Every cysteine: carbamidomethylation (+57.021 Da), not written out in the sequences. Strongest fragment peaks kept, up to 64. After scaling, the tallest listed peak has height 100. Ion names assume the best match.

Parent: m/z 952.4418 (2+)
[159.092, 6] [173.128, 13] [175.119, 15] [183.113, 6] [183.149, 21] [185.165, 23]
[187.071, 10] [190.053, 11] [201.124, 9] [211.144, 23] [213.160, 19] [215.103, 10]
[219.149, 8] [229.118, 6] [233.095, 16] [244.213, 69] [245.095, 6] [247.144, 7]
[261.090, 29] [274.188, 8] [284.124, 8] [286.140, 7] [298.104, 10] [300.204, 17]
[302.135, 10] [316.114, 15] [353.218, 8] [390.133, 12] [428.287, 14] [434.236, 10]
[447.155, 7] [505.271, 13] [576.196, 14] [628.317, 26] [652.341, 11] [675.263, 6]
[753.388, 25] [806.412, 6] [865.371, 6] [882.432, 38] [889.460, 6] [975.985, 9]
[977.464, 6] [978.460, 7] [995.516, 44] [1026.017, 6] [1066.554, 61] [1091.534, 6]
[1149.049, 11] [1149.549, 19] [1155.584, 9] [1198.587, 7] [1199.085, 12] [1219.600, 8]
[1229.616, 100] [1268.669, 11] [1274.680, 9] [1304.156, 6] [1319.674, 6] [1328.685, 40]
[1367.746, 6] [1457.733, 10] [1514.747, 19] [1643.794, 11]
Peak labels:
  175.119 y1
  434.236 y4
  505.271 y5
  652.341 y6
  753.388 y7
  882.432 y8
  995.516 y9
  1066.554 y10
  1229.616 y11
  1328.685 y12
  1457.733 y13
  1514.747 y14
  1643.794 y15
  261.090 b2
  390.133 b3
  447.155 b4
  576.196 b5
  675.263 b6
  233.095 a2
  187.071 internal EG
  201.124 internal EV-CO
  229.118 internal EV
  286.140 internal GEV
  298.104 internal EEG-H2O
  316.114 internal EEG
Suggested sequence: MEEGEVYALETFATTGR (prob. 0.99)
Mods: none | Molecular formula: C82H126N20O30S | Monoisotopic mass: 1902.8669 Da | Precursor error: +1.1 ppm | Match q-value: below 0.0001 | Protein: Methionine aminopeptidase 2 (EHI_126880, C4LWW4) | Location: 290-306 | Taxon: Entamoeba histolytica | Order not fixed by the main ion series: M1-E2, T14-G16

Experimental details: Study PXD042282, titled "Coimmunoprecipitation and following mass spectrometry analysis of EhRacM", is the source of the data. Taxon: Entamoeba histolytica HM-1:IMSS. Sample conditions: strain: HM-1:IMSS; material: trophozoites; genotype: empty vector (pEhEx-HA mock); treatment: DSP crosslinking; medium: BIS medium; extract: anti-HA co-immunoprecipitation eluate. Digested with trypsin. Instrument = Orbitrap Fusion Lumos.